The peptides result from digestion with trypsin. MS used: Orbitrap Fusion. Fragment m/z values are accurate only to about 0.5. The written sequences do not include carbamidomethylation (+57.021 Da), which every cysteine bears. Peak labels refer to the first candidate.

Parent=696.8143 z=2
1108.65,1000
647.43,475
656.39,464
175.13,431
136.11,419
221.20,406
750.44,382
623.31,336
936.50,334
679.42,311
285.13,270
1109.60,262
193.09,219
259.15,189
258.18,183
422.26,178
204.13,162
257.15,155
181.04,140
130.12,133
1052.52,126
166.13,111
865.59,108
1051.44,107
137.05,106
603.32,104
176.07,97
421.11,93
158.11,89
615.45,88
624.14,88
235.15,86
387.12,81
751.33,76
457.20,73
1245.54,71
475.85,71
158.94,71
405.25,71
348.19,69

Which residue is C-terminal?
Arginine (R).

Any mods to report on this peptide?
Yes, this peptide has oxidation on M1.

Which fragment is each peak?
y1 (175.13), y3 (387.12), y5 (679.42), y6 (750.44), y7 (865.59), y8 (936.50), y9 (1051.44), y10 (1108.65), y11 (1245.54), y11++ (623.31), b2 (285.13), b4 (457.20), y1-NH3 (158.11), a2 (257.15), imm(Y) (136.11), y6 M+1 (751.33), y10 M+1 (1109.60)

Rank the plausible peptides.
1) M(+15.99)HGDADAYEVLR: near certain

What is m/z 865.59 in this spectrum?
The ion y7 accounts for m/z 865.59: the last 7 residues (DAYEVLR), charge 1+.

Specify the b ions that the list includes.
b2 and b4.

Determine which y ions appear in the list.
y1, y3, y5, y6, y7, y8, y9, y10 and y11.